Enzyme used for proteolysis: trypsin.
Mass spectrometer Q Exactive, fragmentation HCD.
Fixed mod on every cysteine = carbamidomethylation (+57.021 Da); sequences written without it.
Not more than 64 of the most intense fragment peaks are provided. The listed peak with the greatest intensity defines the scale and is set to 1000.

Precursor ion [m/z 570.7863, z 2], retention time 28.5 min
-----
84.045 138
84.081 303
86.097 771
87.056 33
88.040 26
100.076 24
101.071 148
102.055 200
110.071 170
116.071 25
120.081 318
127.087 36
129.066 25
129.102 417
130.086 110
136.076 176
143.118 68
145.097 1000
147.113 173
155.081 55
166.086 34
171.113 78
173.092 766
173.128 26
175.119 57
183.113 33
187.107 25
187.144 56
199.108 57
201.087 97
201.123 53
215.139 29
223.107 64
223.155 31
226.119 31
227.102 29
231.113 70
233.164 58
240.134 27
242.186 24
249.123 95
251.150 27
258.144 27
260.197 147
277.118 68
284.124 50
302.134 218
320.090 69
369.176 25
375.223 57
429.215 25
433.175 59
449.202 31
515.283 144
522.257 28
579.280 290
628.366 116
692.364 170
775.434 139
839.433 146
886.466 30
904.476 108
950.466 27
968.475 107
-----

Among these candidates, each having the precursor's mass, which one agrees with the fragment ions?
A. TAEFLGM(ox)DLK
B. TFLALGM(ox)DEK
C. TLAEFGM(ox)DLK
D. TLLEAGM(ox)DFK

Best fit: A
Number of matched b and y ions: 11 for A, 2 for B, 6 for C and 2 for D.

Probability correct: 99%
Ion assignments:
| m/z | ion |
|---|---|
| 84.045 | imm. E-18 |
| 84.081 | imm. K-17 |
| 86.097 | imm. L/I |
| 88.040 | imm. D |
| 102.055 | imm. E |
| 120.081 | imm. F |
| 129.102 | y1-18 |
| 130.086 | y1-17 |
| 143.118 | internal LG-28 |
| 145.097 | a2 |
| 147.113 | y1 |
| 155.081 | b2-18 |
| 171.113 | internal LG |
| 173.092 | b2 |
| 201.087 | internal AE |
| 242.186 | y2-18 |
| 249.123 | internal EF-28 |
| 260.197 | y2 |
| 277.118 | internal EF |
| 284.124 | b3-18 |
| 302.134 | b3 |
| 320.090 | internal GM(ox)D |
| 375.223 | y3 |
| 433.175 | internal LGM(ox)D |
| 449.202 | b4 |
| 515.283 | y5-64 |
| 522.257 | y4 |
| 579.280 | y5 |
| 628.366 | y6-64 |
| 692.364 | y6 |
| 775.434 | y7-64 |
| 839.433 | y7 |
| 904.476 | y8-64 |
| 950.466 | y8-18 |
| 968.475 | y8 |